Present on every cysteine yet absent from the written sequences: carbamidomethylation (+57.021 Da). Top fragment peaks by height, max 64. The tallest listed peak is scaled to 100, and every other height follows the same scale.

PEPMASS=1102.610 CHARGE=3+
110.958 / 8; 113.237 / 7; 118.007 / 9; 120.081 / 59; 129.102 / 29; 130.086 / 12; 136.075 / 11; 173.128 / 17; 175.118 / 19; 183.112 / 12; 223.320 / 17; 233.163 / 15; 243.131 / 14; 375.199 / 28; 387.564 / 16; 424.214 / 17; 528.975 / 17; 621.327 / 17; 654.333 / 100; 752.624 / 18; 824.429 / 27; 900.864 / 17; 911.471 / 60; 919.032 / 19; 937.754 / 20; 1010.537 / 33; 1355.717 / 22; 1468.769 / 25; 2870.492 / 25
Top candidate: FINFVVKLGFGVSQTKAIMTLVSGIPMGPPR picked at isotope +1 [0.90]
Modifications: none
Formula: C154H250N38O38S2
Monoisotopic mass: 3303.8240 Da
Bond coverage: 8 of 30
Order not shown by the fragments: F1-N3, F4-V5, V6-I18, M19-L21, G24-I25, P26-P30
Interpreted peaks:
110.958 / 8 = n/a; 113.237 / 7 = n/a; 118.007 / 9 = n/a; 120.081 / 59 = imm F; 129.102 / 29 = n/a; 130.086 / 12 = n/a; 136.075 / 11 = n/a; 173.128 / 17 = n/a; 175.118 / 19 = y1; 183.112 / 12 = n/a; 223.320 / 17 = n/a; 233.163 / 15 = a2; 243.131 / 14 = n/a; 375.199 / 28 = b3; 387.564 / 16 = n/a; 424.214 / 17 = n/a; 528.975 / 17 = n/a; 621.327 / 17 = b5; 654.333 / 100 = y6; 752.624 / 18 = n/a; 824.429 / 27 = y8; 900.864 / 17 = n/a; 911.471 / 60 = y9; 919.032 / 19 = n/a; 937.754 / 20 = n/a; 1010.537 / 33 = y10; 1355.717 / 22 = y13; 1468.769 / 25 = n/a; 2870.492 / 25 = n/a

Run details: In terms of species, the sample is from Homo sapiens. Digestion was done with trypsin. Fragmentation technique: HCD.